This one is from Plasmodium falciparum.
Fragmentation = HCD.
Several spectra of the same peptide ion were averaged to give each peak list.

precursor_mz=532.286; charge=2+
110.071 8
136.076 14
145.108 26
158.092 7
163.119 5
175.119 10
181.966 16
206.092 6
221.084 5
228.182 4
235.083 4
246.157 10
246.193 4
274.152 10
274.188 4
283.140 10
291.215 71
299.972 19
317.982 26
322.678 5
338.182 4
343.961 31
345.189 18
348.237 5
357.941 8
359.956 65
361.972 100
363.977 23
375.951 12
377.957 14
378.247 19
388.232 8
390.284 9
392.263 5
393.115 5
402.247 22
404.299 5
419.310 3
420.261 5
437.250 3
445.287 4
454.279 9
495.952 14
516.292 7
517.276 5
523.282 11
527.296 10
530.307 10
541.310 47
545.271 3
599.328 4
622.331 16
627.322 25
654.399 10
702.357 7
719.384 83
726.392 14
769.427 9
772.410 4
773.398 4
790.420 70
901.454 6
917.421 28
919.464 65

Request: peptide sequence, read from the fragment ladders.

Precursor m/z 532.286 at 2+ works out to 1062.557 Da neutral mass.

y ladder, starting at 19.018 for water plus a proton, read from the C-terminus:
y1 175.119: +156.101 = R
y2 338.182: +163.063 = Y
y3 437.250: +99.068 = V
y5 622.331: +185.081 = a gap (could be A + N, or G + Q, in either order)
y6 719.384: +97.053 = P
y7 790.420: +71.036 = A
What is left from the last y ion to MH+: 273.14 = E with the terminal +144.10

b ladder, starting at 1.007 for a proton, read from the N-terminus:
b1 274.152: +273.145 = E with the terminal +144.10
b2 345.189: +71.037 = A
b 627.322: +282.133 = an open gap
b 726.392: +99.070 = V
(MH+ - H2O) less the final b ion: 319.16 = a gap (could be R + Y, in either order)

Result: (itraq4)-EAP(185.081 Da)VYR, incomplete where a mass is shown.

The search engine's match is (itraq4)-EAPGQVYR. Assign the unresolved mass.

185.081 Da is GQ, whose residues add up to 185.080.
Peptide mass: 1062.558 Da (calculated).

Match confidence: 99%
Identified fragments: immonium Y at 136.076, tag ion at 145.108, y1-NH3 at 158.092, y1 at 175.119, a1 at 246.157, b1 at 274.152, int(PGQ) at 283.140, y2 at 338.182, b2 at 345.189, y3 at 437.250, prec-H2O²⁺ at 523.282, int(PGQVY) at 545.271, a5 at 599.328, y5 at 622.331, b5 at 627.322, y6-NH3 at 702.357, y6 at 719.384, b6 at 726.392, y7-NH3 at 773.398, y7 at 790.420